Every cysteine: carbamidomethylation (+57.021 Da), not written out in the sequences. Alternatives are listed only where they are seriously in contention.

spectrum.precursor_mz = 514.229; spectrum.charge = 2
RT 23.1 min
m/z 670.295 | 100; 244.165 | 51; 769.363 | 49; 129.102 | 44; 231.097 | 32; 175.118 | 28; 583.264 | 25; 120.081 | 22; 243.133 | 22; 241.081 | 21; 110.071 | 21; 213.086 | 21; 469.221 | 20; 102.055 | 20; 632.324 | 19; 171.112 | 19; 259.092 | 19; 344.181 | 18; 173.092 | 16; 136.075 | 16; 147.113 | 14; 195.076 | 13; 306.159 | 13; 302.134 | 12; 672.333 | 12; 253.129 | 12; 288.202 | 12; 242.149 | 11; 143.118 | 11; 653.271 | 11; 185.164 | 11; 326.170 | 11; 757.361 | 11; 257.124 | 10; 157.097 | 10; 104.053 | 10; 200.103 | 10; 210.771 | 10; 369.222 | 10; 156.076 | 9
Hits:
1) EEVSNYMR (99%)
Modified residues: none; Molecular formula: C42H66N12O16S; Calculated monoisotopic mass: 1026.4440 Da; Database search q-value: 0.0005; Protein: peptidylprolyl isomerase (LOC116290140, A0A6P8HK74); Residues: 229-236; Order not fixed by the main ion series: none
Peak assignments: a1 = 102.055, imm(M) = 104.053, imm(Y) = 136.075, y1 = 175.118, a2 = 231.097, b2-H2O = 241.081, b2 = 259.092, y2 = 306.159, y3 = 469.221, y4 = 583.264, y5-NH3 = 653.271, y5 = 670.295, y6 = 769.363

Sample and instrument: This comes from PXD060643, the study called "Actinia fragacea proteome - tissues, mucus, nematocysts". Species of origin: Actinia fragacea. The sample: extract: SDT buffer protein extract, trypsin digest. The peptides result from digestion with trypsin. For these measurements the instrument was Q Exactive HF and fragmentation was done by HCD.